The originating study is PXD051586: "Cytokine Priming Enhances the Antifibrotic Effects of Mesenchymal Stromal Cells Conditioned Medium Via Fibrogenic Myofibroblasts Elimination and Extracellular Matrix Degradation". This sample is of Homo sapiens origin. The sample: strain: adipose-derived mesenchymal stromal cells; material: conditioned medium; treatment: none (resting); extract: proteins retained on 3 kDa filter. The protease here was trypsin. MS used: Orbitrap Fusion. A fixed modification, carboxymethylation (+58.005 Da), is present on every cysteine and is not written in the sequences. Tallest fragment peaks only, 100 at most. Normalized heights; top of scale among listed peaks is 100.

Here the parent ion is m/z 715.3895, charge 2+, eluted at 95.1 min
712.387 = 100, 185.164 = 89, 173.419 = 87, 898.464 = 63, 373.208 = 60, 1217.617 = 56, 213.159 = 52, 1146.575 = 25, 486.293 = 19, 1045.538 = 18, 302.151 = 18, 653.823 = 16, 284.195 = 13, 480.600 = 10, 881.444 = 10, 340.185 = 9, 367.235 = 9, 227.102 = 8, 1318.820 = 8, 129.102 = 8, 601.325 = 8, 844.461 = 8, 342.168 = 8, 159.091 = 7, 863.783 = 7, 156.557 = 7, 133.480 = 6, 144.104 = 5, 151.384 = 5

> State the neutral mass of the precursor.
Subtract 1.00728 from the m/z and multiply the result by 2: 1428.764 Da.

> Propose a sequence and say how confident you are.
LVATFWPELPEK (confident)

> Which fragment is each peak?
129.102 (y(1)-18), 159.091 (imm W), 185.164 (a(2)), 213.159 (b(2)), 227.102 (internal PE), 284.195 (b(3)), 340.185 (internal PEL), 367.235 (b(4)-18), 373.208 (y(3)), 486.293 (y(4)), 712.387 (y(6)), 881.444 (y(7)-17), 898.464 (y(7)), 1045.538 (y(8)), 1146.575 (y(9)), 1217.617 (y(10))

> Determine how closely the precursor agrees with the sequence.
Theory gives m/z 715.3899; the error is then -0.6 ppm.

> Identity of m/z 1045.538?
The ion y(8) accounts for m/z 1045.538: the last 8 residues (FWPELPEK), charge 1+.